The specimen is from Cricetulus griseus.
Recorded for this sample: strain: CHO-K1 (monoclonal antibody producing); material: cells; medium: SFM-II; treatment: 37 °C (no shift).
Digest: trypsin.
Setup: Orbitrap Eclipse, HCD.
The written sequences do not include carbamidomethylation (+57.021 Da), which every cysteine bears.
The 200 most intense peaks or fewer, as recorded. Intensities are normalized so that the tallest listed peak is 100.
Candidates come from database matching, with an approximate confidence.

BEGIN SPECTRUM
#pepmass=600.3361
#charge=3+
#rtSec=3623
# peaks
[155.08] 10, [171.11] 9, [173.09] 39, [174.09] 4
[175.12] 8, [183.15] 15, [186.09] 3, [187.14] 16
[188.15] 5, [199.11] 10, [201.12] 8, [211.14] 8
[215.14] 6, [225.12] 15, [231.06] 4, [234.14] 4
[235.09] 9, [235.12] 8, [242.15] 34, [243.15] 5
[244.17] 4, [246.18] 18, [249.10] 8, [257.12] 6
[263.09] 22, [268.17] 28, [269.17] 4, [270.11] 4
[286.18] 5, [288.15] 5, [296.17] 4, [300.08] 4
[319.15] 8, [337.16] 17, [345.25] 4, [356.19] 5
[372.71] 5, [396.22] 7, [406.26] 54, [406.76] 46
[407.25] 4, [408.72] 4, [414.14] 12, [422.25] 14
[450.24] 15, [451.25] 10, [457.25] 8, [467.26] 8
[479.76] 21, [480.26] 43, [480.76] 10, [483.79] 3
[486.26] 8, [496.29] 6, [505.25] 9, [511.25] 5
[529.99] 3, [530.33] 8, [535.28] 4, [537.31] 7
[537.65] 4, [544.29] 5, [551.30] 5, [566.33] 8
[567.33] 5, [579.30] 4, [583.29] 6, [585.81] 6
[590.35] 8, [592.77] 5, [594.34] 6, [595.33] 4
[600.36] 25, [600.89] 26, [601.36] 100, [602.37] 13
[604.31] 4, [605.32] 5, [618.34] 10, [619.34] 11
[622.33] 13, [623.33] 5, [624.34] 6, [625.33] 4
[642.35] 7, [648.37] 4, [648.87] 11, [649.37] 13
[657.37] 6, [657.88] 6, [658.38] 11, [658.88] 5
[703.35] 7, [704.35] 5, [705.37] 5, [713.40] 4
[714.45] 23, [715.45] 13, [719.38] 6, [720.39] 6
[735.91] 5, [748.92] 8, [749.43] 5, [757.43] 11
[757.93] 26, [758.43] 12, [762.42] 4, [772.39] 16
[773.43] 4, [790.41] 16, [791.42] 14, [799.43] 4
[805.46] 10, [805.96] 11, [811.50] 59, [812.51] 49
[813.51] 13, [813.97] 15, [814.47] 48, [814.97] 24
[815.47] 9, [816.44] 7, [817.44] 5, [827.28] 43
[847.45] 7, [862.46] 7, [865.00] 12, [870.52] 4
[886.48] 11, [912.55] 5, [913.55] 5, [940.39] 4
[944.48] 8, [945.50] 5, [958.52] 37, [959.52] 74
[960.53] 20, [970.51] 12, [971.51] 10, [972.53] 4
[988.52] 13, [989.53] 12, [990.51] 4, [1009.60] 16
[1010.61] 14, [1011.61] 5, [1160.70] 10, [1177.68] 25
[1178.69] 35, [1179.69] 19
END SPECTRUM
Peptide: ATLAQHPAPTPLANAVVK (prob. 0.90)
PTMs: none
Mass error: -13.1 ppm
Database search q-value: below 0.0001
Neutral mass: 1797.986 Da
Assigned peaks: 155.08: b(2)-H2O+; 173.09: b(2)+; 174.09: b(2)+ 13C; 246.18: y(2)+; 257.12: internal ANA; 268.17: b(3)-H2O+; 269.17: b(3)-H2O+ 13C; 286.18: b(3)+; 337.16: internal AQH; 345.25: y(3)+; 356.19: internal ANAV; 406.26: y(8)++; 406.76: y(8)++ 13C; 450.24: internal LAQH; 467.26: b(5)-H2O+; 486.26: b(10)-NH3++; 496.29: y(10)-H2O++; 530.33: y(5)+; 566.33: internal PLANAV; 567.33: internal PLANAV 13C; 594.34: precursor-H2O+++; 604.31: b(6)-H2O+; 622.33: b(6)+; 623.33: b(6)+ 13C; 648.87: y(13)-H2O++; 649.37: y(13)-NH3++; 657.88: y(13)++; 713.40: y(14)-NH3++; 714.45: y(7)+; 715.45: y(7)+ 13C; 719.38: b(7)+; 757.43: y(15)++; 762.42: a(8)+; 790.41: b(8)+; 791.42: b(8)+ 13C; 805.46: y(16)-NH3++; 805.96: y(16)-NH3++ 13C; 811.50: y(8)+; 812.51: y(8)+ 13C; 813.51: y(8)+ 13C2; 813.97: y(16)++; 912.55: y(9)+; 913.55: y(9)+ 13C; 960.53: a(10)+; 970.51: b(10)-H2O+; 971.51: b(10)-H2O+ 13C; 988.52: b(10)+; 989.53: b(10)+ 13C; 1009.60: y(10)+; 1010.61: y(10)+ 13C; 1011.61: y(10)+ 13C2; 1177.68: y(12)+; 1178.69: y(12)+ 13C; 1179.69: y(12)+ 13C2